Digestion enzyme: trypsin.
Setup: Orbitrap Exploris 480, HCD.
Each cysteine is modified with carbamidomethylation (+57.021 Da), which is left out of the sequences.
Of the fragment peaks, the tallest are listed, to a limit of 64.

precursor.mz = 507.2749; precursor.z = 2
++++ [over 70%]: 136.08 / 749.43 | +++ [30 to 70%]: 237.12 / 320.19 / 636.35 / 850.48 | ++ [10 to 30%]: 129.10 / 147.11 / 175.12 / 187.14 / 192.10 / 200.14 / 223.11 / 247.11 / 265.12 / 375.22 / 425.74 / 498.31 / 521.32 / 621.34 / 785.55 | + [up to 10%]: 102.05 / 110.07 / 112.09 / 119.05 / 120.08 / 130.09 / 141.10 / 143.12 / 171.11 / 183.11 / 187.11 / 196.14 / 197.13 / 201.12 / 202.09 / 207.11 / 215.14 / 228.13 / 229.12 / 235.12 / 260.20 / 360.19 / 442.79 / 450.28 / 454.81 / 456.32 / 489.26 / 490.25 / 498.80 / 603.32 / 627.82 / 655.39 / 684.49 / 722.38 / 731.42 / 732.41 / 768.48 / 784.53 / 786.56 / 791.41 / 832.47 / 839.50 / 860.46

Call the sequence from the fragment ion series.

A precursor at m/z 507.2749 with charge 2+ means a neutral mass of 1012.535 Da.

Reading from the C-terminal end, the y series starts at water plus a proton (19.018):
y1 147.11: +128.09 = K
y3 450.28: +303.17 = a gap that fits F + R (order open)
y4 521.32: +71.04 = A
y5 636.35: +115.03 = D
y6 749.43: +113.08 = L/I
y7 850.48: +101.05 = T
Intact peptide (MH+) less the final y ion: 163.06 = Y

Together the steps give YTLDA[gap 303.17]K, with each open stretch written as its mass. Each L may be isoleucine.

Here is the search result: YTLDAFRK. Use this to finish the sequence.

The gap of 303.17 is FR, calculated 303.170.
The peptide's calculated mass is 1012.534 Da.

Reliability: 0.99
Annotated peaks:
m/z 112.09: imm R-NH3
m/z 120.08: imm F
m/z 129.10: y1-H2O+
m/z 130.09: y1-NH3+
m/z 136.08: imm Y
m/z 147.11: y1+
m/z 187.14: int TL-CO
m/z 197.13: int TL-H2O
m/z 201.12: int LD-CO
m/z 215.14: int TL
m/z 229.12: int LD
m/z 237.12: a2+
m/z 247.11: b2-H2O+
m/z 265.12: b2+
m/z 360.19: b3-H2O+
m/z 375.22: y6++
m/z 425.74: y7++
m/z 450.28: y3+
m/z 521.32: y4+
m/z 636.35: y5+
m/z 731.42: y6-H2O+
m/z 732.41: y6-NH3+
m/z 749.43: y6+
m/z 832.47: y7-H2O+
m/z 850.48: y7+